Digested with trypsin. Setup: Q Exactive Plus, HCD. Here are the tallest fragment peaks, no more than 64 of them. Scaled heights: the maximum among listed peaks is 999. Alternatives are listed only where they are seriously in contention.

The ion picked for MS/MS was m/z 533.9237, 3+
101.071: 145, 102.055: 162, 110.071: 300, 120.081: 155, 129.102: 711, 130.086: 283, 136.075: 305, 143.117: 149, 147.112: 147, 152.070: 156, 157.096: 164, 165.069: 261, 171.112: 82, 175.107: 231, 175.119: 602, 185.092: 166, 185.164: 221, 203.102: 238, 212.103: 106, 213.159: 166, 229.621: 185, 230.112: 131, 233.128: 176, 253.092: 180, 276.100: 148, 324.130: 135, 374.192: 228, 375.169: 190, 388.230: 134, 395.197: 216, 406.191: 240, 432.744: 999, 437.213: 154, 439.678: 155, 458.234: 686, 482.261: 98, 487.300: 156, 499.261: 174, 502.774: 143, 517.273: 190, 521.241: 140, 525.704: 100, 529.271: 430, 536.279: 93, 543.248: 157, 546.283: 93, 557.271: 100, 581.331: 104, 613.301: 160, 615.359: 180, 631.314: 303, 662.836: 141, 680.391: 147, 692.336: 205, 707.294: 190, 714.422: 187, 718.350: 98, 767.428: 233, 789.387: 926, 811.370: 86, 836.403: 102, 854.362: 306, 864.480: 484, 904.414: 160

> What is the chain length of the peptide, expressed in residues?
Its length is 14 residues.

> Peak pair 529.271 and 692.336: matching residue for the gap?
Observed 163.065, residue mass 163.063, matched to tyrosine (Y).

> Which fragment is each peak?
101.071: immonium Q
110.071: immonium H
136.075: immonium Y
175.119: y1
212.103: b2-64
229.621: y4^2
276.100: b2
324.130: int(AHD)
375.169: b3
395.197: y7^2
406.191: b7^2
437.213: int(IAHD)
458.234: y4
521.241: y9^2
529.271: y5
613.301: y11^2
662.836: y12^2
692.336: y6
718.350: y13-17^2
789.387: y7
811.370: b7
904.414: y8

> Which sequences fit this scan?
  M(ox)QVIAHDPYAPADR, confident, 99%

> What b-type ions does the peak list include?
b2, b3 and b7.

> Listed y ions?
y1, y4, y5, y6, y7, y8, y9, y11 and y12.

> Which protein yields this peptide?
D-3-phosphoglycerate dehydrogenase (AXG93_1333s1150, A0A176WQX5), residues 252 to 265.